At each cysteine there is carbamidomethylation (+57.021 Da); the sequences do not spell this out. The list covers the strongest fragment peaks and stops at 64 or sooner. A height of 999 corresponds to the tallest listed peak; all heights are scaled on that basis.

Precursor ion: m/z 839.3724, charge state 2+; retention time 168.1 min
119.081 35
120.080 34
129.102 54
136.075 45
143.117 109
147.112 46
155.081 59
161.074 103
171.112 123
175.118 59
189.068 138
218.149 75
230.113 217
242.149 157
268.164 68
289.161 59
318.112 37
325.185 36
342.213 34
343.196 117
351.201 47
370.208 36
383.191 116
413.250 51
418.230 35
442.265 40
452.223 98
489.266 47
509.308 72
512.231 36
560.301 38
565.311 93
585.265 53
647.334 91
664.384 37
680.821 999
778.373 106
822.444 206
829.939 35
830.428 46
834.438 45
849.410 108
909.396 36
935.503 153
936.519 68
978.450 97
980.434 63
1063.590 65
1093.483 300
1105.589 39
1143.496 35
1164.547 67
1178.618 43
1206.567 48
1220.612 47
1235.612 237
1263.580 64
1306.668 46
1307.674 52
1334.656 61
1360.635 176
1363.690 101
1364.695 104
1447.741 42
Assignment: GMEPGIDEAM(+15.99)T(+27.99)AAAAAK
Confidence: highly likely, 85%
Not ruled out: something else, less likely, 15%
Elemental formula: C68H112N18O27S2; Calculated mass: 1676.7386 Da; Share of listed intensity explained: 51%; Cleavages seen: 10 of 16; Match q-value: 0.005; Precursor neutral mass: 1676.730 Da; Order taken from the database: G1-M2, M10-A15
What each peak is:
119.081 35 unknown
120.080 34 unknown
129.102 54 y1-H2O
136.075 45 unknown
143.117 109 int GI-CO
147.112 46 y1
155.081 59 int PG
161.074 103 a2
171.112 123 int GI
175.118 59 unknown
189.068 138 b2
218.149 75 y2
230.113 217 unknown
242.149 157 unknown
268.164 68 int PGI
289.161 59 unknown
318.112 37 b3
325.185 36 unknown
342.213 34 y4-H2O
343.196 117 y4-NH3
351.201 47 unknown
370.208 36 unknown
383.191 116 int PGID
413.250 51 unknown
418.230 35 unknown
442.265 40 unknown
452.223 98 unknown
489.266 47 unknown
509.308 72 unknown
512.231 36 int PGIDE
560.301 38 unknown
565.311 93 unknown
585.265 53 b6
647.334 91 unknown
664.384 37 unknown
680.821 999 y14^2
778.373 106 y8
822.444 206 unknown
829.939 35 unknown
830.428 46 unknown
834.438 45 unknown
849.410 108 y9
909.396 36 unknown
935.503 153 unknown
936.519 68 unknown
978.450 97 y10
980.434 63 unknown
1063.590 65 unknown
1093.483 300 y11
1105.589 39 unknown
1143.496 35 unknown
1164.547 67 unknown
1178.618 43 unknown
1206.567 48 y12
1220.612 47 unknown
1235.612 237 unknown
1263.580 64 y13
1306.668 46 unknown
1307.674 52 unknown
1334.656 61 unknown
1360.635 176 y14
1363.690 101 unknown
1364.695 104 unknown
1447.741 42 unknown

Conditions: Digestion: trypsin. Acquired on Q Exactive with HCD.